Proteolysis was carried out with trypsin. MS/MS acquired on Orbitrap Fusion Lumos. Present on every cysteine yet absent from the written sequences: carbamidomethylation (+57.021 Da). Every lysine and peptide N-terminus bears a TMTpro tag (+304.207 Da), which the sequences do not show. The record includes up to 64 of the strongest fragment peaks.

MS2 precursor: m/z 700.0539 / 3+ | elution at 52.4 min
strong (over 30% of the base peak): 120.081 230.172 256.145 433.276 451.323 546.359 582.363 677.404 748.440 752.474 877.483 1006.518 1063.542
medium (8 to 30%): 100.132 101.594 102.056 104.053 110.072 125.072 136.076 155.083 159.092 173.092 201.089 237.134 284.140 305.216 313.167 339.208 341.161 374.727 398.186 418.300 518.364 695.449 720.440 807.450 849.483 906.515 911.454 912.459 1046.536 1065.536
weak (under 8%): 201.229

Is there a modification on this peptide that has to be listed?
Negative.

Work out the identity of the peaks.
y1 +K (451.323), y2 +M (582.363), y3 +L (695.449), y4 +G (752.474), b1 +Q (433.276), b2 +L (546.359), b3 +M (677.404), b4 +A (748.440), b5 +E (877.483), b6 +E (1006.518), b7 +G (1063.542), b7-NH3 (1046.536), a2 (518.364), a4 (720.440), a5 (849.483), int. GP (155.083), int. AE-CO (173.092), int. AE (201.089), int. PW-CO (256.145), int. PW (284.140), int. GPW (341.161), int. GPWG (398.186), Imm-E (102.056), Imm-M (104.053), Imm-W (159.092), cleaved tag (305.216)

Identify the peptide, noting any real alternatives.
QLMAEEGPWGLMK (very strong, 99%)

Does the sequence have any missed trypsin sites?
Zero.

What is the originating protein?
Solute carrier family 25 member 44 (Slc25a44, Q8BGF9), residues 264 to 276.

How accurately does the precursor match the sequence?
From the calculated m/z, 700.0489, an error of +7.2 ppm follows.

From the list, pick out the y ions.
y1, y2, y3 and y4.